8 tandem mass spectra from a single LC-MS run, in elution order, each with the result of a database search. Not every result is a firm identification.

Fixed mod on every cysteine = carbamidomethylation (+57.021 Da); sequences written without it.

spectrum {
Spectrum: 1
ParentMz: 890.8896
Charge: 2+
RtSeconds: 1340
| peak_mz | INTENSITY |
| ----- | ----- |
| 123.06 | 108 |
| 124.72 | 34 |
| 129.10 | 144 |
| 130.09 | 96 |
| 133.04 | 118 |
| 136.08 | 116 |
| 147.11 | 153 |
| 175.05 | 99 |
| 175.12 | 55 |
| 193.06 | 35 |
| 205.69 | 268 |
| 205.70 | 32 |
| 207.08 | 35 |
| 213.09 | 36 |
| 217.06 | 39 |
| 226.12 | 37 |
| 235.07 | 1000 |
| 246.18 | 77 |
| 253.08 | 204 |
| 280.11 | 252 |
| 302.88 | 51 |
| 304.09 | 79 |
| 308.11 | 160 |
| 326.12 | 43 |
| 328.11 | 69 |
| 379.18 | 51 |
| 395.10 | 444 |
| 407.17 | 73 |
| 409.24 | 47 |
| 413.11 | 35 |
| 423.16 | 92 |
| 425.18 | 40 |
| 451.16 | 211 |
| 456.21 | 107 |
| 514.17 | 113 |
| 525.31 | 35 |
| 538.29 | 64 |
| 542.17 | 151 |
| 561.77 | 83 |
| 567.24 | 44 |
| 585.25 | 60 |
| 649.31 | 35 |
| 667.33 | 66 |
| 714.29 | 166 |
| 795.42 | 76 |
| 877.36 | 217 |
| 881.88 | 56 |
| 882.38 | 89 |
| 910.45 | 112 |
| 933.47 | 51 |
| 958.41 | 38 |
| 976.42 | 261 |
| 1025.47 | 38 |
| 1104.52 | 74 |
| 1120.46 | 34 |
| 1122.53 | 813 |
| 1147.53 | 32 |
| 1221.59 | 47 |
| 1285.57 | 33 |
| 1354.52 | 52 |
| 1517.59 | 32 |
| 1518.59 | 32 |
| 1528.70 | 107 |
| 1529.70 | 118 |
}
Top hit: TECFVPDDKEEYVK plus a sodium ion in place of a proton (+21.982 Da), site not determined (0.90)
From protein: Myosin-6 (Myh6, Q02566)
Protein positions: 35-48
Peak assignments: 147.11 [y1 +K] | 246.18 [y2 +V] | 409.24 [y3 +Y] | 538.29 [y4 +E] | 667.33 [y5 +E] | 795.42 [y6 +K] | 910.45 [y7 +D] | 1025.47 [y8 +D] | 1122.53 [y9 +P] | 561.77 [y9^2] | 1221.59 [y10 +V] | 1528.70 [y12 +CF] | 253.08 [b2 +TE[Cation:Na]] | 413.11 [b3 +C] | 129.10 [y1-18] | 130.09 [y1-17] | 649.31 [y5-18] | 1104.52 [y9-18] | 235.07 [b2-18] | 395.10 [b3-18] | 542.17 [b4-18] | 1354.52 [b11-18] | 1517.59 [b12-18] | 881.88 [parent-18^2] | 882.38 [parent-17^2] | 213.09 [internal PD] | 280.11 [internal CF-28] | 308.11 [internal CF] | 328.11 [internal PDD] | 407.17 [internal CFV] | 456.21 [internal PDDK] | 585.25 [internal PDDKE] | 714.29 [internal PDDKEE] | 133.04 [immonium C(cam)] | 136.08 [immonium Y] | 1518.59 [b12-18 iso1] | 1529.70 [y12 iso1]

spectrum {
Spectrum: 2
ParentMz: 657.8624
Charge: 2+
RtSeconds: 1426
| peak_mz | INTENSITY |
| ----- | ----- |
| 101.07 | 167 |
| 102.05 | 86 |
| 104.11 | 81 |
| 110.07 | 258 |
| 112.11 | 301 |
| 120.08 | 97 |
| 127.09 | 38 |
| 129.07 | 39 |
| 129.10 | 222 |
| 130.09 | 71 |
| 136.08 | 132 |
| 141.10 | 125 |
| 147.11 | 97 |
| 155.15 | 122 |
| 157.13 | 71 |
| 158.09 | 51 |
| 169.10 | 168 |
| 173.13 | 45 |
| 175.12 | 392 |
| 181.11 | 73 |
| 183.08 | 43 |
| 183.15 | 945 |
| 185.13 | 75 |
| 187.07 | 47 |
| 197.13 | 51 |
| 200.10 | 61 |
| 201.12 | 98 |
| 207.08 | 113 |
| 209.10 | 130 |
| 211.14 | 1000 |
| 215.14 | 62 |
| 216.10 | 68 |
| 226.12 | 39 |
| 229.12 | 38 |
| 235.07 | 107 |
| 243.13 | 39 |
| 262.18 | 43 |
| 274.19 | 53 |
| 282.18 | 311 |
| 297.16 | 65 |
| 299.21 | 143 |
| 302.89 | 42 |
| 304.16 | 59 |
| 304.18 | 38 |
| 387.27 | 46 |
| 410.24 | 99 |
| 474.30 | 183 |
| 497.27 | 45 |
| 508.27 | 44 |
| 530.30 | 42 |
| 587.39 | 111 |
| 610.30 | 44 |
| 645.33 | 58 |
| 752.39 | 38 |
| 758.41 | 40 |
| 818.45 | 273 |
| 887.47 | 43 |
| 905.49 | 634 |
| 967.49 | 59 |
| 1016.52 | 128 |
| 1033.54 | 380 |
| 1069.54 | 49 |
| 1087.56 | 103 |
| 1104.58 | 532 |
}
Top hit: [Delta:H(2)C(2)]-LAAQSCALSLVR (0.80)
Peak assignments: 175.12 [y1 +R] | 274.19 [y2 +V] | 387.27 [y3 +L] | 474.30 [y4 +S] | 587.39 [y5 +L] | 818.45 [y7 +CA] | 905.49 [y8 +S] | 1033.54 [y9 +Q] | 1104.58 [y10 +A] | 211.14 [b2 +[Delta:H(2)C(2)]-LA] | 282.18 [b3 +A] | 410.24 [b4 +Q] | 497.27 [b5 +S] | 158.09 [y1-17] | 887.47 [y8-18] | 1016.52 [y9-17] | 508.27 [y9-18^2] | 1087.56 [y10-17] | 112.11 [a1] | 183.15 [a2] | 157.13 [internal AL-28] | 173.13 [internal LS-28] | 185.13 [internal AL] | 200.10 [internal AQ] | 201.12 [internal LS] | 216.10 [internal QS] | 101.07 [immonium Q]

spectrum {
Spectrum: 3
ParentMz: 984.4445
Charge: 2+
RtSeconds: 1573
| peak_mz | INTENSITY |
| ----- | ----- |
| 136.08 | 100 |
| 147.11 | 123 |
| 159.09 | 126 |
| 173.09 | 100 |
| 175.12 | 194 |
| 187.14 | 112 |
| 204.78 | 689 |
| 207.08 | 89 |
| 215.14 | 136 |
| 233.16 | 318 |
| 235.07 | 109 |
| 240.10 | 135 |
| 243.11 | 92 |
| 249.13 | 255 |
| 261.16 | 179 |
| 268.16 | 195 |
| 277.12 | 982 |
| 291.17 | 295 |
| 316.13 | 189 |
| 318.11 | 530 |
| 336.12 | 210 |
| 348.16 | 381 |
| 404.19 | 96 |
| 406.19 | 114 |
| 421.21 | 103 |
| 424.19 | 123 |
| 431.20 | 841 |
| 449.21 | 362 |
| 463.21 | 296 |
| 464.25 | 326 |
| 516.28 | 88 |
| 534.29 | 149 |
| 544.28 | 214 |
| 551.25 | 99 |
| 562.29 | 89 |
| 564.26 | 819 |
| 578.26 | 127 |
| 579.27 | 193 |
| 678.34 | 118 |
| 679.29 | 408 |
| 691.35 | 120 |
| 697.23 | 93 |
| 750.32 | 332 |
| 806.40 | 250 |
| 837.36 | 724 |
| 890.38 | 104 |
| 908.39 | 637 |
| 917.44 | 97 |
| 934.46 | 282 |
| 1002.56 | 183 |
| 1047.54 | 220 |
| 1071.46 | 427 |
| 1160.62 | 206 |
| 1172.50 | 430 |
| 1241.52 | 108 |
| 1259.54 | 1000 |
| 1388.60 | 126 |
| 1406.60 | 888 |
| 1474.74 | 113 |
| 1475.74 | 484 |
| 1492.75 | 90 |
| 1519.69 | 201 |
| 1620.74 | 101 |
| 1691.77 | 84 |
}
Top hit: LM[Dioxidation]ATLFSTYASADTGDSGK (0.90)
Modified residues: dioxidation on M2
Elemental formula: C83H130N20O33S
Share of listed intensity explained: 72%
From protein: Myosin-6 (Myh6, Q02566)
Protein positions: 617-635
Peak assignments: 147.11 [y1 +K] | 291.17 [y3 +SG] | 406.19 [y4 +D] | 463.21 [y5 +G] | 564.26 [y6 +T] | 679.29 [y7 +D] | 750.32 [y8 +A] | 837.36 [y9 +S] | 908.39 [y10 +A] | 1071.46 [y11 +Y] | 1172.50 [y12 +T] | 1259.54 [y13 +S] | 1406.60 [y14 +F] | 1519.69 [y15 +L] | 1620.74 [y16 +T] | 1691.77 [y17 +A] | 277.12 [b2 +LM[Dioxidation]] | 348.16 [b3 +A] | 449.21 [b4 +T] | 562.29 [b5 +L] | 890.38 [y10-18] | 1241.52 [y13-18] | 1388.60 [y14-18] | 431.20 [b4-18] | 544.28 [b5-18] | 691.35 [b6-18] | 249.13 [a2] | 421.21 [a4] | 534.29 [a5] | 173.09 [internal AT] | 187.14 [internal TL-28] | 207.08 [internal M[Dioxidation]A-28] | 215.14 [internal TL] | 233.16 [internal LF-28] | 235.07 [internal M[Dioxidation]A] | 261.16 [internal LF] | 318.11 [internal M[Dioxidation]AT-18] | 336.12 [internal M[Dioxidation]AT] | 136.08 [immonium Y]

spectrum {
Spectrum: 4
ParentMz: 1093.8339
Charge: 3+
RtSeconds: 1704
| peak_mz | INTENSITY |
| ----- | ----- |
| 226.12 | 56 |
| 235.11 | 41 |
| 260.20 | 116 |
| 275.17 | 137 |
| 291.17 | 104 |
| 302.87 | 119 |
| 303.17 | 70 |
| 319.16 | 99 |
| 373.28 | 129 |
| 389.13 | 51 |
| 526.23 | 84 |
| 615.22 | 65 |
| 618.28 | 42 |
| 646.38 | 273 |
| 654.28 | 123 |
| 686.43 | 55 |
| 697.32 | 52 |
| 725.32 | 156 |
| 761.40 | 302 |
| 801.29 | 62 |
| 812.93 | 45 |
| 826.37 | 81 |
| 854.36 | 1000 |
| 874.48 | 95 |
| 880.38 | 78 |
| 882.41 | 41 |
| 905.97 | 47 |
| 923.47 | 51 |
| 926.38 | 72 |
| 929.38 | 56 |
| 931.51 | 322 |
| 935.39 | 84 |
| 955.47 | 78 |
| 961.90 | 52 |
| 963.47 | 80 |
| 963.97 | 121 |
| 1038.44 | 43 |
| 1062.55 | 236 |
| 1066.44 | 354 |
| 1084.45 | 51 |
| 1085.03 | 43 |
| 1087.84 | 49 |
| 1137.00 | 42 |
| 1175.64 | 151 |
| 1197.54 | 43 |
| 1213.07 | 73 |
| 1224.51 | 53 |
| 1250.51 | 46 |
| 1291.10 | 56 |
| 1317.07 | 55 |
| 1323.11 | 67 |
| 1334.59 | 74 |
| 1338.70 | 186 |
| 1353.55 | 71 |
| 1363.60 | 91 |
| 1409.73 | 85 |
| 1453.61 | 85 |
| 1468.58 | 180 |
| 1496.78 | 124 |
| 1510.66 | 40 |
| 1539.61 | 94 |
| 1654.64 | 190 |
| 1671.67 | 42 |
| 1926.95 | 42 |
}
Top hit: Q[Ammonia-loss]REEQAEPDGTEVADKAGYLM[Oxidation]GLNSAEMLK (0.15); alternatively Q[Ammonia-loss]REEQAEPDGTEVADKAGYLMGLNSAEM[Oxidation]LK (0.10); alternatively QREEQ[Ammonia-loss]AEPDGTEVADKAGYLM[Oxidation]GLNSAEMLK (0.10)
Positional isomers that this scan does not fully resolve.
Peak assignments for the leading candidate: 260.20 [y2 +LK] | 1926.95 [y18] | 526.23 [b4] | 654.28 [b5 +Q] | 725.32 [b6 +A] | 854.36 [b7 +E] | 1066.44 [b9 +PD] | 1224.51 [b11 +GT] | 1353.55 [b12 +E] | 1510.66 [b28^2] | 955.47 [y18-17^2] | 697.32 [a6] | 826.37 [a7] | 1038.44 [a9] | 1087.84 [parent-18^3]

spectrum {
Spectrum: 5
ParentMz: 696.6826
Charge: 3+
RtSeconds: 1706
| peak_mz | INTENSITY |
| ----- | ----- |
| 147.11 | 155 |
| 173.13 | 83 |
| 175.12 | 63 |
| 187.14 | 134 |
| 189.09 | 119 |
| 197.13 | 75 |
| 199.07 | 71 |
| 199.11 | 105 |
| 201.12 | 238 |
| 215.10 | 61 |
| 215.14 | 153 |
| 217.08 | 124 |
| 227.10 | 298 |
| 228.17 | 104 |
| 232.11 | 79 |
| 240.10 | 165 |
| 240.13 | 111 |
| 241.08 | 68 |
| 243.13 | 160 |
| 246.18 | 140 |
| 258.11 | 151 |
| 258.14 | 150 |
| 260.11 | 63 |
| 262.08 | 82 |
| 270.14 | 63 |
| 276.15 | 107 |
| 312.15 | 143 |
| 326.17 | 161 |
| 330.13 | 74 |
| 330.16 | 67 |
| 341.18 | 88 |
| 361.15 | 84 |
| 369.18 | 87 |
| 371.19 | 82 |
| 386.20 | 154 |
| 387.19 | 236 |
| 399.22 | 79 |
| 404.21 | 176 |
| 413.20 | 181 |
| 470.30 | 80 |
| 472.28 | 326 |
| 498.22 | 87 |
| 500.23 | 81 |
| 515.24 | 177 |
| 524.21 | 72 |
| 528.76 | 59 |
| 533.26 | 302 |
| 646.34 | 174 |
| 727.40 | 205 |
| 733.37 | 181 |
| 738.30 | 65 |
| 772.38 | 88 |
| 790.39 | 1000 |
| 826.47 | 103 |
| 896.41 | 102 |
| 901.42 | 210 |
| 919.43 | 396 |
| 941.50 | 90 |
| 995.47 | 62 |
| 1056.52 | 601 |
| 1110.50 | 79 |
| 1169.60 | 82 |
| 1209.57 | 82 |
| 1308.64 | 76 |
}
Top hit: VKLEQQ[Deamidated]VDDLEGSLEQEK (0.55); alternatively VKLEQ[Deamidated]QVDDLEGSLEQEK (0.40)
Positional isomers that this scan does not fully resolve.
Peak assignments for the leading candidate: 147.11 [y1 +K] | 276.15 [y2 +E] | 404.21 [y3 +Q] | 533.26 [y4 +E] | 646.34 [y5 +L] | 733.37 [y6 +S] | 790.39 [y7 +G] | 919.43 [y8 +E] | 228.17 [b2 +VK] | 470.30 [b4 +LE] | 727.40 [b6 +QQ[Deamidated]] | 826.47 [b7 +V] | 941.50 [b8 +D] | 1056.52 [b9 +D] | 528.76 [b9^2] | 1169.60 [b10 +L] | 258.14 [y2-18] | 386.20 [y3-18] | 387.19 [y3-17] | 515.24 [y4-18] | 772.38 [y7-18] | 901.42 [y8-18] | 173.13 [internal SL-28] | 201.12 [internal SL] | 215.10 [internal VD] | 215.14 [internal LE-28] | 240.10 [internal EQ-18] | 243.13 [internal LE] | 258.11 [internal EQ] | 312.15 [internal SLE-18] | 330.13 [internal VDD] | 330.16 [internal SLE] | 371.19 [internal LEQ] | 500.23 [internal LEQQ[Deamidated]]

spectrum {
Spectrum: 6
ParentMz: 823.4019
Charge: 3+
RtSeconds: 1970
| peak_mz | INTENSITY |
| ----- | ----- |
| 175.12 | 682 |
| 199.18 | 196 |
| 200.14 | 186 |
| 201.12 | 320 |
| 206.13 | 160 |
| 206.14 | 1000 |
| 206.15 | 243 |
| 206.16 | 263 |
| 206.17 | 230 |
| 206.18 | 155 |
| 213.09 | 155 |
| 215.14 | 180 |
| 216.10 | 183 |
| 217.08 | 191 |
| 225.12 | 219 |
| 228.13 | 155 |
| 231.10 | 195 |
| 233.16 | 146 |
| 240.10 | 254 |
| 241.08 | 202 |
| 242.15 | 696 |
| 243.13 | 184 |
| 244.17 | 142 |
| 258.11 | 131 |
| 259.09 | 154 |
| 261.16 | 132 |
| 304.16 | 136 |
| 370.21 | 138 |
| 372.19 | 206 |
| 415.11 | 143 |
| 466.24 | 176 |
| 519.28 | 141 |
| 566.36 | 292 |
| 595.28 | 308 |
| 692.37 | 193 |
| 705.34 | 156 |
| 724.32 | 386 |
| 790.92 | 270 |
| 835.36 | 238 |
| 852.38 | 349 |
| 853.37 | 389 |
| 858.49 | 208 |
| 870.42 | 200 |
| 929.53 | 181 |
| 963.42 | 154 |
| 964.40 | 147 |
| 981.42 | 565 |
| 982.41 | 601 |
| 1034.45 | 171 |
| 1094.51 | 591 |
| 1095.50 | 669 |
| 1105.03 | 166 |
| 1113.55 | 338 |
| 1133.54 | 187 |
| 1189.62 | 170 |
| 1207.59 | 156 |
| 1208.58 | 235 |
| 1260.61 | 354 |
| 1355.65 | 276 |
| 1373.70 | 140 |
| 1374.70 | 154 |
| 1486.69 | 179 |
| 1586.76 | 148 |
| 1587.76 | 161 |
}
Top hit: LQQLFNHTMFILEQ[Deamidated]EEYQR (0.55); alternatively LQQLFNHTMFILEQEEYQR via the M+1 peak (0.35)
Deamidation and a 13C precursor both add about 1 Da.
Peak assignments for the leading candidate: 175.12 [y1 +R] | 466.24 [y3 +YQ] | 595.28 [y4 +E] | 724.32 [y5 +E] | 853.37 [y6 +Q[Deamidated]] | 982.41 [y7 +E] | 1095.50 [y8 +L] | 1208.58 [y9 +I] | 1355.65 [y10 +F] | 1486.69 [y11 +M] | 1587.76 [y12 +T] | 242.15 [b2 +LQ] | 370.21 [b3 +Q] | 1113.55 [b9] | 1260.61 [b10 +F] | 1373.70 [b11 +I] | 835.36 [y6-18] | 964.40 [y7-18] | 1105.03 [y17-18^2] | 225.12 [b2-17] | 1374.70 [b11 iso1]

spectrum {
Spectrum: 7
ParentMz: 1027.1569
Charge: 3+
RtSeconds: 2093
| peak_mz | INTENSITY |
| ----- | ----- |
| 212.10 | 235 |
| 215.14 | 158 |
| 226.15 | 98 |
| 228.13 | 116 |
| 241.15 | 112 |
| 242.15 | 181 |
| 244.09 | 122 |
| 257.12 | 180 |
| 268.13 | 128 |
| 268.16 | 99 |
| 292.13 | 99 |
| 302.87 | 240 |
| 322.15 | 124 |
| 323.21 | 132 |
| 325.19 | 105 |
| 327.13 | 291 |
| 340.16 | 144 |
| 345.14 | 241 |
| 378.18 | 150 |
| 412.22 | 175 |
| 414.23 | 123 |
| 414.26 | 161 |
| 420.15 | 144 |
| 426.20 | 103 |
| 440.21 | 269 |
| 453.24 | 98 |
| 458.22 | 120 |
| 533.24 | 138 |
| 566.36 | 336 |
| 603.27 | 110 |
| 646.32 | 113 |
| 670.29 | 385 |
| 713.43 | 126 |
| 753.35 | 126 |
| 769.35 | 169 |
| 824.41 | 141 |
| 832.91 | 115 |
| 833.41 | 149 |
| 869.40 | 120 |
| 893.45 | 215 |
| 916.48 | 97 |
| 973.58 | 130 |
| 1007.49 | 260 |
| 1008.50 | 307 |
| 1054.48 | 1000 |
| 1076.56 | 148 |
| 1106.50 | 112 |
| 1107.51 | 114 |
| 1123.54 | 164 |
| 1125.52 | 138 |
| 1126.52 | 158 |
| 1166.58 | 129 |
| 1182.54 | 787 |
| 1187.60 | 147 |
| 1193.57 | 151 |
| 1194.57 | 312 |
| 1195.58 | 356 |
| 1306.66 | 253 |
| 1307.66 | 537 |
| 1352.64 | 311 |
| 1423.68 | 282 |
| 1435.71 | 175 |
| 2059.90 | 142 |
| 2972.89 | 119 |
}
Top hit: ENTLYQFQVSAM[Oxidation]NIAGLGAPSTVSECFK via the M+1 peak (0.85)
Modified residues: oxidation on M12
Elemental formula: C134H208N34O45S2
Share of listed intensity explained: 42%
From protein: Myomesin-1 (Myom1, Q62234)
Protein positions: 985-1012
Peak assignments: 292.13 [y4^2] | 670.29 [y5 +S] | 769.35 [y6 +V] | 1054.48 [y9 +PST] | 1125.52 [y10 +A] | 1182.54 [y11 +G] | 1352.64 [y13 +GL] | 1423.68 [y14 +A] | 244.09 [b2 +EN] | 345.14 [b3 +T] | 458.22 [b4 +L] | 1123.54 [b9] | 1107.51 [y10-18] | 327.13 [b3-18] | 440.21 [b4-18] | 603.27 [b5-18] | 1106.50 [b9-17] | 228.13 [internal GLG] | 242.15 [internal IAG] | 420.15 [internal SAM[Oxidation]N] | 1126.52 [y10 iso1]

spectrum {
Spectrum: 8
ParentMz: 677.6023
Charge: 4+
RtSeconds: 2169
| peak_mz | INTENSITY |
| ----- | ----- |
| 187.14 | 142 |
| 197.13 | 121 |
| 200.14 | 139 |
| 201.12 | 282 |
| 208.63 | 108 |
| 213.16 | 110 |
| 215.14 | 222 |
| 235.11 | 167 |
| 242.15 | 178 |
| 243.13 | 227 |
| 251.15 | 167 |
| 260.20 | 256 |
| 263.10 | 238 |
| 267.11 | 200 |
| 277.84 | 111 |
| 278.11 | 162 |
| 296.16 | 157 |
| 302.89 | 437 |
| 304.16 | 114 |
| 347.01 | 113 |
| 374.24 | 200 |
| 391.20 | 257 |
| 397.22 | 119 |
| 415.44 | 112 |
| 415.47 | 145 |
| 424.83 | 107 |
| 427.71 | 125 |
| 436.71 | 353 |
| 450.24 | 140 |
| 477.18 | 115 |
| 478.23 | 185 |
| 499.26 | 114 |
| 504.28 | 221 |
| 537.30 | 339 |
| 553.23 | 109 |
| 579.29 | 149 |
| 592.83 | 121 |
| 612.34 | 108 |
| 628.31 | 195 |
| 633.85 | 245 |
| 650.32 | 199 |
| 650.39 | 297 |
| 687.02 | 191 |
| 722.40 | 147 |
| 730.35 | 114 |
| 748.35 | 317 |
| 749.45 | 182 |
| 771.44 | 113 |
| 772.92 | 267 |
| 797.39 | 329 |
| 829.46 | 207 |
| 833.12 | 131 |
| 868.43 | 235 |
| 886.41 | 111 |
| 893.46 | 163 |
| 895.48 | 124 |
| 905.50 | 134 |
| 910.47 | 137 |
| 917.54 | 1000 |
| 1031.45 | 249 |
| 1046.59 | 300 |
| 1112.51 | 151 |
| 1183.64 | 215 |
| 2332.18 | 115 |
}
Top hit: FDKIEDMAMLTHLNEPAVLYNLK via the M+2 peak (0.85)
Modified residues: none
Elemental formula: C122H193N29O36S2
Share of listed intensity explained: 31%
From protein: Myosin-3 (Myh3, P13541)
Protein positions: 85-107
Peak assignments: 260.20 [y2 +LK] | 374.24 [y3 +N] | 537.30 [y4 +Y] | 650.39 [y5 +L] | 749.45 [y6 +V] | 917.54 [y8 +PA] | 1046.59 [y9 +E] | 263.10 [b2 +FD] | 391.20 [b3 +K] | 504.28 [b4 +I] | 748.35 [b6 +ED] | 886.41 [b15-17^2] | 235.11 [a2]

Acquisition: Sample source (organism): Mus musculus. Sample details: genotype: wild type; treatment: anti-MCCA antibody pull-down. Proteins were digested with trypsin. Spectra were recorded on Q Exactive using HCD fragmentation.